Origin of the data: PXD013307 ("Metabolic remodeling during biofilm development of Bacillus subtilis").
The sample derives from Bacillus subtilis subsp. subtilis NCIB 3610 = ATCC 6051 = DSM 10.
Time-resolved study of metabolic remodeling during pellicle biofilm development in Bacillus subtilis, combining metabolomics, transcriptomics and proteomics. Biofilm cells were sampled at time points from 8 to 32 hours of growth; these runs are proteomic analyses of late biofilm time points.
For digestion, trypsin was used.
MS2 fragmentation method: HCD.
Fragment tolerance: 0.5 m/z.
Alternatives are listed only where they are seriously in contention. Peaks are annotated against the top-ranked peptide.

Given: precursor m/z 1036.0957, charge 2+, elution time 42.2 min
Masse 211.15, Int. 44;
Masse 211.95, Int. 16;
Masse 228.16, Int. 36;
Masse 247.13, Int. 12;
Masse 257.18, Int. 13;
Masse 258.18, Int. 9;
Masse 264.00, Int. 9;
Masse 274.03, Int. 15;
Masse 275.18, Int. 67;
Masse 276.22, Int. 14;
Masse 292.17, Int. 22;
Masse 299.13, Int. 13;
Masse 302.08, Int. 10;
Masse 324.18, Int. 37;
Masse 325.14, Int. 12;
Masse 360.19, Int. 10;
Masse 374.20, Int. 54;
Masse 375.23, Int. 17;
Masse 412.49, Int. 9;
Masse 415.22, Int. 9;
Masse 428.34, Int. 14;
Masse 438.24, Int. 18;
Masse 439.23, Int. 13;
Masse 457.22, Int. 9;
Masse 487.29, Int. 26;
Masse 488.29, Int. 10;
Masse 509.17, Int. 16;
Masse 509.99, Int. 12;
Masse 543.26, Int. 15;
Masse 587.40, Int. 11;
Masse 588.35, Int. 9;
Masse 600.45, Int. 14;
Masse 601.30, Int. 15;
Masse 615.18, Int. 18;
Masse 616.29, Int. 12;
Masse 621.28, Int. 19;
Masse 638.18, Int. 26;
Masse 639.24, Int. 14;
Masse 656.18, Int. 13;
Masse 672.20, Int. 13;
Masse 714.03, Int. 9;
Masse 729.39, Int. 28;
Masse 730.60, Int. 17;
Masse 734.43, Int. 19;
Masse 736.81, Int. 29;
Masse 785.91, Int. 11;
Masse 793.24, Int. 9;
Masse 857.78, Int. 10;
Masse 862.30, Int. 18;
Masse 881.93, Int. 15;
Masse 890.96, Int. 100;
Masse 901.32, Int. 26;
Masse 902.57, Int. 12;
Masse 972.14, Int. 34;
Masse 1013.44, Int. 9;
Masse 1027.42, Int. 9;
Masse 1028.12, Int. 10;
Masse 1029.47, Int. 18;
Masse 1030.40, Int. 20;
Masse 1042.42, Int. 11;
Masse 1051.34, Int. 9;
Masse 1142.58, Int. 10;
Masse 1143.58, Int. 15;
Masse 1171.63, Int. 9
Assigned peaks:
y2: 275.18
y3: 374.20
y4: 487.29
y5: 600.45
y9: 1029.47
y10: 1142.58
y16^2+: 890.96
y17^2+: 972.14
b2: 292.17
b5: 615.18
y2-H2O: 257.18
b2-H2O: 274.03
a2: 264.00
a5: 587.40
b6 or y6: 729.39
y8 or a8: 901.32
y3 isotope: 375.23
y4 isotope: 488.29
Likeliest peptide: KYPLLNAEIQGDELIVKK, probability 0.99
PTMs: none | Chemical formula: C95H159N23O28 | Calculated mass: 2070.1725 Da | Explained intensity: 41% | Species: Bacillus subtilis | Precursor neutral mass: 2070.177 Da